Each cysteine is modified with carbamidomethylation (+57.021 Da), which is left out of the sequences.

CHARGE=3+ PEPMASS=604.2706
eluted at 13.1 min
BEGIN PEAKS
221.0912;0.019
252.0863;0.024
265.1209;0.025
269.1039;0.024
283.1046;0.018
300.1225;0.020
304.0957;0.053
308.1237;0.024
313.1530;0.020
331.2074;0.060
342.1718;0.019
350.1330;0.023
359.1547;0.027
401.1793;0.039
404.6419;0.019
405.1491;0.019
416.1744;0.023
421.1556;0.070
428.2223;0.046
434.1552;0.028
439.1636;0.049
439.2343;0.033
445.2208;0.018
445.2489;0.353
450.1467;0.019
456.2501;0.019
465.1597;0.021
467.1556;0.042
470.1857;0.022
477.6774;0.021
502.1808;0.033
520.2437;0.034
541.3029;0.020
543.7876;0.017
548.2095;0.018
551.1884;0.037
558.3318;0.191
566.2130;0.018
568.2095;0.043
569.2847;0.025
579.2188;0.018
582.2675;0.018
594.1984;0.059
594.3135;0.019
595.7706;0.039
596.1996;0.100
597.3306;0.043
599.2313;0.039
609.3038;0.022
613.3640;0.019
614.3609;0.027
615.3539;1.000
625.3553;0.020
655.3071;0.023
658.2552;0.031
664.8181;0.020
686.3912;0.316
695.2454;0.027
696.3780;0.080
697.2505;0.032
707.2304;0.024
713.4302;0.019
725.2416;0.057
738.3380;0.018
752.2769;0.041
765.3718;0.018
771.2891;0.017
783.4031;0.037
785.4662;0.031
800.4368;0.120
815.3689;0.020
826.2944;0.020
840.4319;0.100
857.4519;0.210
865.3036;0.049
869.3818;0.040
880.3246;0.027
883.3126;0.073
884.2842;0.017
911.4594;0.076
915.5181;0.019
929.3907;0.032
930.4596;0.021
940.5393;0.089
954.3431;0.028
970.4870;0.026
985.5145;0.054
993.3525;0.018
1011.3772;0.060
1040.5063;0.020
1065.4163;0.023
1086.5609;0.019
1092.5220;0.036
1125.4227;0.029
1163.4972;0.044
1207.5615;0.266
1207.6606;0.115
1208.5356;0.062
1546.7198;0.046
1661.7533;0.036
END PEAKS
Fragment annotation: 221.0912 (internal GY), 304.0957 (b3+), 331.2074 (y3+), 350.1330 (internal GYE), 359.1547 (internal ETGA), 428.2223 (y4-NH3+), 439.1636 (a4+), 445.2489 (y4+), 465.1597 (internal DGYE), 467.1556 (b4+), 541.3029 (y5-NH3+), 543.7876 (y12++), 558.3318 (y5+), 596.1996 (b5+), 615.3539 (y6+), 686.3912 (y7+), 697.2505 (a6+), 707.2304 (b6-H2O+), 725.2416 (b6+), 783.4031 (y8-NH3+), 800.4368 (y8+), 826.2944 (b7+), 840.4319 (y9-NH3+), 857.4519 (y9+), 865.3036 (b8-H2O+), 883.3126 (b8+), 911.4594 (y10-NH3+), 954.3431 (b9+), 985.5145 (y11+), 993.3525 (b10-H2O+), 1011.3772 (b10+), 1086.5609 (y12+), 1125.4227 (b11+), 1546.7198 (y16-H2O+), 1661.7533 (y17-H2O+)
What it could be:
1) MDGYEETGAGNAGLNVGR (0.99)
Modifications: none
Elemental formula: C73H115N23O29S
Calculated monoisotopic mass: 1809.7952 Da
Mass error: -2.9 ppm
Bonds covered: 13 of 17
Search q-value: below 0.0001
Order taken from the database: M1-G3, V16-R18

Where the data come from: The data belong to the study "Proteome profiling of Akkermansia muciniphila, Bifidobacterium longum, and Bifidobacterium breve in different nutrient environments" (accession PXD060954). The sample under study is from Akkermansia muciniphila ATCC BAA-835. Cell pellets lysed in 8 M urea, reduced, FASP alkylation and trypsin digestion, C18 ZipTip desalting; nanoElute C18 (25 cm Aurora) separation on a timsTOF Pro in positive DDA-PASEF mode; spectral counting (NSAF) quantification. Conditions of this sample: strain: ATCC BAA-835; treatment: monoculture; medium: BHI base medium; material: cell pellet; time: 24 h. Enzymatic digestion was performed using trypsin. Note that the instrument was timsTOF Pro.